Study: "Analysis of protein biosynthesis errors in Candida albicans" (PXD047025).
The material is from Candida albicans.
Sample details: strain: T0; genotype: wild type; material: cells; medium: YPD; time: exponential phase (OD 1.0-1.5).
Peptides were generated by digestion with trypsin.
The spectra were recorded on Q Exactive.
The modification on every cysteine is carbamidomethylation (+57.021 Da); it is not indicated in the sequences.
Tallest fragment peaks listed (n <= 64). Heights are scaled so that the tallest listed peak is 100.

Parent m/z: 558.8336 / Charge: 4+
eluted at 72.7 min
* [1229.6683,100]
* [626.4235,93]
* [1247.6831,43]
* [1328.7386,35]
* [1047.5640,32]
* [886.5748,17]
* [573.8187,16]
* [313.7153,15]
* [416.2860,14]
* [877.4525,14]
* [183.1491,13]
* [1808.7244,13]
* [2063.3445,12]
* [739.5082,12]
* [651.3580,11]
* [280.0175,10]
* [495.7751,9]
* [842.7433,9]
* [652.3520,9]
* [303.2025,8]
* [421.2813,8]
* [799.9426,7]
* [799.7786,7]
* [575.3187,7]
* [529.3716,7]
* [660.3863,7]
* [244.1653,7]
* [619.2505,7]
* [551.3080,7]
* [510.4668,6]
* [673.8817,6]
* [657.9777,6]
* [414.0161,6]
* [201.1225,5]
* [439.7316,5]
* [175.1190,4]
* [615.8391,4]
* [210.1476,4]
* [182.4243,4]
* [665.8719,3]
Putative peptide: KANVTHPELGVTVFLPILGVK
Assignment confidence: firm
Other contenders: n/a
Mods: none
Theoretical neutral mass: 2231.3042 Da
Error: +0.5 ppm
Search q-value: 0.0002
Neutral mass: 2231.305 Da
Matched peaks:
* [1229.6683,100] b12-H2O
* [626.4235,93] y6
* [1247.6831,43] b12
* [1328.7386,35] b13-H2O
* [1047.5640,32] b10
* [886.5748,17] y8
* [573.8187,16] b11++
* [313.7153,15] y6++
* [416.2860,14] y4
* [877.4525,14] b8
* [183.1491,13] n/a
* [1808.7244,13] n/a
* [2063.3445,12] n/a
* [739.5082,12] y7
* [651.3580,11] b6
* [280.0175,10] n/a
* [495.7751,9] b9++
* [842.7433,9] n/a
* [652.3520,9] n/a
* [303.2025,8] y3
* [421.2813,8] n/a
* [799.9426,7] n/a
* [799.7786,7] n/a
* [575.3187,7] n/a
* [529.3716,7] y5
* [660.3863,7] n/a
* [244.1653,7] n/a
* [619.2505,7] n/a
* [551.3080,7] n/a
* [510.4668,6] n/a
* [673.8817,6] b13++
* [657.9777,6] n/a
* [414.0161,6] n/a
* [201.1225,5] VT internal
* [439.7316,5] n/a
* [175.1190,4] n/a
* [615.8391,4] n/a
* [210.1476,4] n/a
* [182.4243,4] n/a
* [665.8719,3] n/a